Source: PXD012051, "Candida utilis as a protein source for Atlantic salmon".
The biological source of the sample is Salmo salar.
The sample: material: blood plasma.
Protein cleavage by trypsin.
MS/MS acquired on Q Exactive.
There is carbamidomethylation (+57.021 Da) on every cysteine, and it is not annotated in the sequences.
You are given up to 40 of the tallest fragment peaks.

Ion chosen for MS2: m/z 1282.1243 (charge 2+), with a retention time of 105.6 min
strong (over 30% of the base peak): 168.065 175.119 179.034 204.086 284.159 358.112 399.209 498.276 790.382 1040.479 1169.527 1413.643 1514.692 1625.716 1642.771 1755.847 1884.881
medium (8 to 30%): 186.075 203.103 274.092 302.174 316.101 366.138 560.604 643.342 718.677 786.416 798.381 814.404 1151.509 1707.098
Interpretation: TTVYTLELQTMLEQNANDVSHR - secure, 99%
Modified residues: none; Calculated mass: 2562.2384 Da; Error: -1.7 ppm; Intensity explained: 59%; Bond coverage: 13 of 21; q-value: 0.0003; Protein: Apolipoprotein Ea (apoea, A0A1S3M355); Position in protein: 120-141; Observed mass: 2562.234 Da
Peak labels: 175.119: y1; 399.209: y3; 498.276: y4; 798.381: y7; 1040.479: y9; 1169.527: y10; 1413.643: y12; 1514.692: y13; 1642.771: y14; 1755.847: y15; 1884.881: y16; 203.103: b2; 302.174: b3; 1151.509: y10-H2O; 1625.716: y14-NH3; 284.159: b3-H2O